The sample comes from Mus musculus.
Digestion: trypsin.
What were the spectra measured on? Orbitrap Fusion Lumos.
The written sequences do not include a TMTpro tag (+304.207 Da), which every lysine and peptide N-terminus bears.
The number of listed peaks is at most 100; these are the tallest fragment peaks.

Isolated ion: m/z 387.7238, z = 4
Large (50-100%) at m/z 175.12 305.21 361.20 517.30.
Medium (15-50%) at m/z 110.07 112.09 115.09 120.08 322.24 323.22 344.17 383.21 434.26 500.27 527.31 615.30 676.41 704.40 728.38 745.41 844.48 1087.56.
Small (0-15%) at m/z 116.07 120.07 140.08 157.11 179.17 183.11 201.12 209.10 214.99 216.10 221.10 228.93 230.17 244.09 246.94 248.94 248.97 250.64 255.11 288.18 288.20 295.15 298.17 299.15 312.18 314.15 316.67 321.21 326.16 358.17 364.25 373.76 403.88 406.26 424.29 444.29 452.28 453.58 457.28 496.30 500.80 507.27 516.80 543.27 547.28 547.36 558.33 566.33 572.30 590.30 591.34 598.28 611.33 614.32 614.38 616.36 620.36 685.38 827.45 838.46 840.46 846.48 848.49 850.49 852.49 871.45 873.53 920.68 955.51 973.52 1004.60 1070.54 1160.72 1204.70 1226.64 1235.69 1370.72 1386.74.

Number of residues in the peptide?
It has 9 residues.

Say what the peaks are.
175.12 (y1 +R), 361.20 (y2 +W), 517.30 (y3 +R), 316.67 (y4 2+ +D), 745.41 (y5 +L), 844.48 (y6 +V), 973.52 (y7 +E), 1087.56 (y8 +N), 288.18 (b2 2+ +RN), 704.40 (b3 +E), 157.11 (y1-H2O), 344.17 (y2-NH3), 500.27 (y3-NH3), 250.64 (y3-NH3 2+), 614.32 (y4-H2O), 615.30 (y4-NH3), 728.38 (y5-NH3), 827.45 (y6-NH3), 955.51 (y7-H2O), 1070.54 (y8-NH3), 558.33 (b2-NH3), 547.36 (a2), 676.41 (a3), 216.10 (int(NE-CO)), 244.09 (int(NE)), 112.09 (R-NH3 immonium), 305.21 (intact tag)

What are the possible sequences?
RNEVLDRWR (prob. 99%)

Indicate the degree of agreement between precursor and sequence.
Taking 387.7236 as the calculated m/z, the error equals +0.5 ppm.

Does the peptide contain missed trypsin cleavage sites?
2, on the C-terminal side of R1 and R7.

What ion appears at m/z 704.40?
At m/z 704.40: b3, corresponding to the first 3 residues (RNE), charge 1+.

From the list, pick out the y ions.
y1, y2, y3, y4, y5, y6, y7 and y8.